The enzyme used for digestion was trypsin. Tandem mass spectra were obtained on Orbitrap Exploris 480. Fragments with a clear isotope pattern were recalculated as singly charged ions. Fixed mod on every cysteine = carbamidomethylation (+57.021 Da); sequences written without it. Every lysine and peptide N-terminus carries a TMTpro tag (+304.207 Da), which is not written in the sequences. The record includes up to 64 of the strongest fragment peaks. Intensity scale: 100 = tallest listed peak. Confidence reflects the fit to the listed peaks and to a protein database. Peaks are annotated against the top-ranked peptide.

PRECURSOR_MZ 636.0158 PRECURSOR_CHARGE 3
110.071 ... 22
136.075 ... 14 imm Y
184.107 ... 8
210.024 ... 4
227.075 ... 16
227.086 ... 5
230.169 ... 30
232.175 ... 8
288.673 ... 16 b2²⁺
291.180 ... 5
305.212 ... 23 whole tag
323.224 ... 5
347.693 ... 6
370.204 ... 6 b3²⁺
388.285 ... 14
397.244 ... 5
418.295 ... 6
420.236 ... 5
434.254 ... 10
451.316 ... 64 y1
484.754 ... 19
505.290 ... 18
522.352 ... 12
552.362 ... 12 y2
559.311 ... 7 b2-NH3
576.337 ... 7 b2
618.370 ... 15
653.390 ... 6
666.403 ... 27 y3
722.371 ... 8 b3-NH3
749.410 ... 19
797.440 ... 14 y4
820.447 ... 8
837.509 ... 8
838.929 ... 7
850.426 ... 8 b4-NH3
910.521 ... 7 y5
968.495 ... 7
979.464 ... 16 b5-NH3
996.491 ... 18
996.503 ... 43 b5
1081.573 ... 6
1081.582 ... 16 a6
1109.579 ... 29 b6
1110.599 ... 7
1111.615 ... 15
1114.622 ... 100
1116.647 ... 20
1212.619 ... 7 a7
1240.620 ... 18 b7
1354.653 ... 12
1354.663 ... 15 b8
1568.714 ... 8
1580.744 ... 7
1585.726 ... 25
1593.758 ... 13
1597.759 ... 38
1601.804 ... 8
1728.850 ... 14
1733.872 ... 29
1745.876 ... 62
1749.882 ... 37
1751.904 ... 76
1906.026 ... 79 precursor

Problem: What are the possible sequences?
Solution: RDYQELMNTK 0.99

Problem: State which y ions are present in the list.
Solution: y1, y2, y3, y4 and y5.

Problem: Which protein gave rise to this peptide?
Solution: Keratin, type II cytoskeletal 1 (Krt1, Q6IMF3), residues 462 to 471; the same sequence is also encoded elsewhere (other genes: 2).

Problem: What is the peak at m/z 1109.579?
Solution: m/z 1109.579 is b6: the first 6 residues (RDYQEL), charge 1+.